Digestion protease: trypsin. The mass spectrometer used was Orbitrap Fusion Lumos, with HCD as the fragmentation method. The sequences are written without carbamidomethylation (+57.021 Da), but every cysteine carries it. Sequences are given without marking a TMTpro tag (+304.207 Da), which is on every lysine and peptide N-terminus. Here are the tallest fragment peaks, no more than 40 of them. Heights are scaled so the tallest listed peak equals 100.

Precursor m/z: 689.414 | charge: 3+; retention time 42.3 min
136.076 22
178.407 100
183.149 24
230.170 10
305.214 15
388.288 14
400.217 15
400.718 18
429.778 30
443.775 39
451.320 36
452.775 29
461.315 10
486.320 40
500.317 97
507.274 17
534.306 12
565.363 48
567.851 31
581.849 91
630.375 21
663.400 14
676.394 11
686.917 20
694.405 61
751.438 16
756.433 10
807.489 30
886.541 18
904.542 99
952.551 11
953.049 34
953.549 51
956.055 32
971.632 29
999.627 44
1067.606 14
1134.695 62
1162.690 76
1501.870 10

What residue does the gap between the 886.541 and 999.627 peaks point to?
The distance between the peaks is 113.086, which fits the residue mass of leucine or isoleucine (L/I), 113.084.

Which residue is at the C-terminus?
It is lysine (K).

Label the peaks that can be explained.
y(1) 451.320, y(2) 565.363, y(3) 694.405, y(4) 807.489, y(5) 904.542, y(5)^2+ 452.775, y(6) 1067.606, y(6)^2+ 534.306, b(1) 461.315, b(5) 886.541, b(5)^2+ 443.775, b(6) 999.627, b(6)^2+ 500.317, b(7) 1162.690, b(7)^2+ 581.849, b(8)^2+ 630.375, b(9)^2+ 686.917, b(10) 1501.870, b(10)^2+ 751.438, y(3)-H2O 676.394, b(4)-NH3 756.433, a(6) 971.632, a(7) 1134.695, immonium Y 136.076, whole tag 305.214

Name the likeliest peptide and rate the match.
RPSQLLYPLENK
Estimated confidence: secure, 99%
Close rivals: n/a

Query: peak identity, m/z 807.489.
That's y(4) at m/z 807.489, in other words the last 4 residues (LENK), charge 1+.

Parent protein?
rRNA N(6)-adenosine-methyltransferase ZCCHC4 (ZCCHC4, Q9H5U6), residues 156 to 167.